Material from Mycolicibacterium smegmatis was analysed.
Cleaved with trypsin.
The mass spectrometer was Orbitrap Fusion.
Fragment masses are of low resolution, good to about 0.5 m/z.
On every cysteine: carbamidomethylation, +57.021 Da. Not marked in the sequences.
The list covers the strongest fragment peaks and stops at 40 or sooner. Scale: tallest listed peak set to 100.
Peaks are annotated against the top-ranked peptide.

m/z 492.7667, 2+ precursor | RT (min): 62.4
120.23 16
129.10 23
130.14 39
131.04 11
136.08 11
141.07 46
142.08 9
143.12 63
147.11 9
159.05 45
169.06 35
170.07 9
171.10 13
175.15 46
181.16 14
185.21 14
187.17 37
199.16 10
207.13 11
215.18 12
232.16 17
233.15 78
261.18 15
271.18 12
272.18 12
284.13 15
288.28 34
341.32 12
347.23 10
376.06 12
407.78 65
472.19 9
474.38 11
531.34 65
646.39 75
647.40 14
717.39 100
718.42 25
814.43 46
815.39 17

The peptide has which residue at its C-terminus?
R, arginine.

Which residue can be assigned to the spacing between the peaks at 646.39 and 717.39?
gap=71.00; residue=alanine (A); residue mass=71.04

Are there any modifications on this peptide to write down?
Nope.

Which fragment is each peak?
175.15 → y1
288.28 → y2
474.38 → y3
531.34 → y4
646.39 → y5
717.39 → y6
814.43 → y7
407.78 → y7++
171.10 → b2
271.18 → y2-NH3
143.12 → a2
159.05 → immonium W
647.40 → y5 13C
718.42 → y6 13C
815.39 → y7 13C

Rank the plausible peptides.
GLPADGWLR
ID confidence: 99%
Also possible: -

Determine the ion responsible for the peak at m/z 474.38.
Assignment for m/z 474.38: y3, i.e. the last 3 residues (WLR), charge 1+.

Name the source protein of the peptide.
DAGKc domain-containing protein (MSMEG_0942, A0QR07), residues 222 to 230.